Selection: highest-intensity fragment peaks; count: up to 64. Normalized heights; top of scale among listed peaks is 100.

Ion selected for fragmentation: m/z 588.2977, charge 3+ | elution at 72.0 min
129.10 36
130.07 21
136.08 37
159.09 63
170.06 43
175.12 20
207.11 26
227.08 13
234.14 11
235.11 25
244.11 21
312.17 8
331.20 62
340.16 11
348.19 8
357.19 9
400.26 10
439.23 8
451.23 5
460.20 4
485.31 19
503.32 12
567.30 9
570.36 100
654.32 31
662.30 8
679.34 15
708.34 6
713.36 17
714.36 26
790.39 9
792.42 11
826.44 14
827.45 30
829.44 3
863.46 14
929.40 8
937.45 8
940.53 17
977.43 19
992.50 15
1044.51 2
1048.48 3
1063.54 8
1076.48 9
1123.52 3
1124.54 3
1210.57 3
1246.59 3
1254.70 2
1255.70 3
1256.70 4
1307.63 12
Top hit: WGLVPSWFKESDPSK
Confidence in the match: 99%
Close rivals: none found
Mods: none
Bonds covered: 9 of 14
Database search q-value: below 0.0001
Source protein: Abasic site processing protein HMCES (Hmces, Q8R1M0)
Interpreted peaks:
234.14: y2 +SK
331.20: y3 +P
662.30: y6 +ESD
790.39: y7 +K
937.45: y8 +F
1210.57: y10 +SW
1307.63: y11 +P
654.32: y11++
244.11: b2 +WG
357.19: b3 +L
129.10: y1-H2O
708.34: b12-NH3++
460.20: int(KESD)
159.09: imm W

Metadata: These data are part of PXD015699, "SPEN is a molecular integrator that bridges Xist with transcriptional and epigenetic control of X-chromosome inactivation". The sample under study is from Mus musculus. Sample details: material: nuclear extract; extract: GFP-trap immunoprecipitate. Digestion was done with trypsin. Acquisition details: instrument Q Exactive HF-X, fragmentation HCD.